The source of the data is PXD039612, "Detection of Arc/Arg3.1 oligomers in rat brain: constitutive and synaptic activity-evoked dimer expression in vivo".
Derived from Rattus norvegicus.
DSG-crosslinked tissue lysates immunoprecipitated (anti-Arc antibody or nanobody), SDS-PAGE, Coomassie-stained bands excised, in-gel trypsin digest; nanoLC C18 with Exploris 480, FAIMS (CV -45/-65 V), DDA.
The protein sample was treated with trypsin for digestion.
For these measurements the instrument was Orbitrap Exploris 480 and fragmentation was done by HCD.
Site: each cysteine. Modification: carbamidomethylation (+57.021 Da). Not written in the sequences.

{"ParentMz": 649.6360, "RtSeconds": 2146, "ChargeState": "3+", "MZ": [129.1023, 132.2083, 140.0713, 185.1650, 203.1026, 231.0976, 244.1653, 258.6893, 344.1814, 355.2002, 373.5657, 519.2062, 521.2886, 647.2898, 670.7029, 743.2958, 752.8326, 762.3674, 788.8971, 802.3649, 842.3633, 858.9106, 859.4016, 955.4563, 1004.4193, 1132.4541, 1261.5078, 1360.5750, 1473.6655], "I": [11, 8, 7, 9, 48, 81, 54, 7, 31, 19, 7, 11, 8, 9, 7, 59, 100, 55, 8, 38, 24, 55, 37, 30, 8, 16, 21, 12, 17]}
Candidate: TEIVPDRDGSDPYEEPK, probability 90%
Modifications: none
Elemental formula: C83H127N21O33
Precursor error: -2.2 ppm
Explained intensity: 64%
Bond coverage: 5 of 16
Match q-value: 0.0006
Source protein: Ethanolamine-phosphate cytidylyltransferase (Pcyt2, O88637)
Protein positions: 328-344
Taxon: Rattus norvegicus
Measured neutral mass: 1945.886 Da
Residues the ladder does not order: T1-E2, P5-D11, P12-E15, P16-K17
Peaks accounted for: 244.1653 is y2, 762.3674 is y6, 752.8326 is y13^2+, 802.3649 is y14^2+, 858.9106 is y15^2+, 231.0976 is b2, 344.1814 is b3, 129.1023 is y1-18, 355.2002 is y3-18, 1004.4193 is y9-17, 203.1026 is a2, 519.2062 is int(PYEE)